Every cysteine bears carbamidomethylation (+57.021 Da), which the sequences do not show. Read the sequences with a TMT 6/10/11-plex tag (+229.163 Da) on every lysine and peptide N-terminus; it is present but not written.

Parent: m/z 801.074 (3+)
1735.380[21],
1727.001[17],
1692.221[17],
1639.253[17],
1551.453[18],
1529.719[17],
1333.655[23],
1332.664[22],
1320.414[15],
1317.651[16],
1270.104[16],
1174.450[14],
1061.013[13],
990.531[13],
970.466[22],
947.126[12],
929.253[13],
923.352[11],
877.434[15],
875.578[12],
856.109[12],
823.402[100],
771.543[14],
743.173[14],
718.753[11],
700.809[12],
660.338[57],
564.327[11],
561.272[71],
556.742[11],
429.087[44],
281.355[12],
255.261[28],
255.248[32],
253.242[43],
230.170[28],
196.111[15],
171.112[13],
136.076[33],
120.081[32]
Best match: ESDVYFVPTSGLSGENLTTR, probability 90%
Modifications: only the fixed ones | Formula: C102[13C]4H166N25[15N]O37 | Backbone bonds with an ion: 7 of 19 | Source protein: HBS1-like protein (A0A3Q2C7C4) | Species: Cyprinodon variegatus
Ions assigned: b5 = 823.40 | b3 = 561.27 | b4 = 660.34 | immonium Y = 136.08 | immonium F = 120.08 | intact tag = 230.17 | b6 = 970.47 | y13 = 1332.66 | y8 = 877.43 | y9 = 990.53

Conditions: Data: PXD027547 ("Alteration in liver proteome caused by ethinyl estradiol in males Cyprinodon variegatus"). Sample from Cyprinodon variegatus. Sample conditions: run type: fraction series; material: liver; sex: male; TMT mix: 5 ethinyl estradiol 100 ng/L pools and 5 solvent control (DMSO) pools; time: 7 days exposure. Peptides were generated by digestion with trypsin. The data come from LTQ Orbitrap Elite.